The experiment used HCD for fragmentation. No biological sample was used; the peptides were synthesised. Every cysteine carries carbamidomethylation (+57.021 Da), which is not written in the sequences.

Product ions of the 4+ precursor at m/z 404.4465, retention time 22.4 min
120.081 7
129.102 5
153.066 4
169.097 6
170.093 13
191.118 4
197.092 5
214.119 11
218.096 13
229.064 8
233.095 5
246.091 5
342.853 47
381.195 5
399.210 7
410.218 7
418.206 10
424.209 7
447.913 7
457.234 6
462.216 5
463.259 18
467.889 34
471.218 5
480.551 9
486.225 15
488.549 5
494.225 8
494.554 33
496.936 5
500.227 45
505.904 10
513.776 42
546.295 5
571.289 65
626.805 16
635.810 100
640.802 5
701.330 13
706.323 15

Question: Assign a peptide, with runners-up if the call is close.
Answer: VNMEDLREQTHSR
Confidence: 99%
Runners-up: nothing close

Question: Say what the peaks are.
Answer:
197.092: b2-NH3
214.119: b2
218.096: int NM-CO
246.091: int NM
342.853: y8+++
381.195: y9+++
399.210: y3
424.209: y10+++
457.234: y7++
467.889: y11+++
505.904: y12+++
513.776: y8++
571.289: y9++
626.805: y10-H2O++
635.810: y10++
701.330: y11++

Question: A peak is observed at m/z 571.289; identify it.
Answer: What appears at m/z 571.289 is y9++, namely the last 9 residues (DLREQTHSR), charge 2+.

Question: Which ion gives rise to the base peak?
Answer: Assignment for m/z 635.810: y10++, i.e. the last 10 residues (EDLREQTHSR), charge 2+.